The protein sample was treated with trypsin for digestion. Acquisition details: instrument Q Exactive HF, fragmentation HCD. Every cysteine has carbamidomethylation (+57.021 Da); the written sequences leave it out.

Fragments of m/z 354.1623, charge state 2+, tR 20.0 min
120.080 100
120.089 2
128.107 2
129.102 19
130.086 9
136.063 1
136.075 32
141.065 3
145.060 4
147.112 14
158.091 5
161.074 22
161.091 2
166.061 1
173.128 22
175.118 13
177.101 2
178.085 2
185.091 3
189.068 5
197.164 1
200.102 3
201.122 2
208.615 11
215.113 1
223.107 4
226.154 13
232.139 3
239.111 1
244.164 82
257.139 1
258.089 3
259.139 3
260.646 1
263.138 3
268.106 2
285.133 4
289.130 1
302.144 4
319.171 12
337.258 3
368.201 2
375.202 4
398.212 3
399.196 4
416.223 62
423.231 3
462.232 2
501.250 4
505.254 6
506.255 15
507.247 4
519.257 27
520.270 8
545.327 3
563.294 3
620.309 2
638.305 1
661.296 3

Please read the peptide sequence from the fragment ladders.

With a charge of 2+, the precursor at m/z 354.1623 amounts to 706.310 Da as a neutral molecule.

y ladder (C-terminus first), start = water + proton (19.018):
y1 147.112: +128.094 = K
y2 244.164: +97.052 = P
y3 375.202: +131.038 = M
y4 462.232: +87.030 = S
y5 519.257: +57.025 = G
From the last y ion to the whole peptide (MH+): 188.06 = tentatively G + M, or S + T, order unknown

These singly charged ions give only part of the sequence: [188.06]GSMPK.

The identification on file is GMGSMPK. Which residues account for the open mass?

GM weighs 188.062, for the gap of 188.06.
Total: 706.314 Da calculated, 706.310 Da from the precursor.

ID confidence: 99%
Annotated peaks:
129.10  y1-H2O
130.09  y1-NH3
147.11  y1
161.07  a2
189.07  b2
223.11  y4-NH3++
226.15  y2-H2O
244.16  y2
375.20  y3
462.23  y4
501.25  y5-H2O
519.26  y5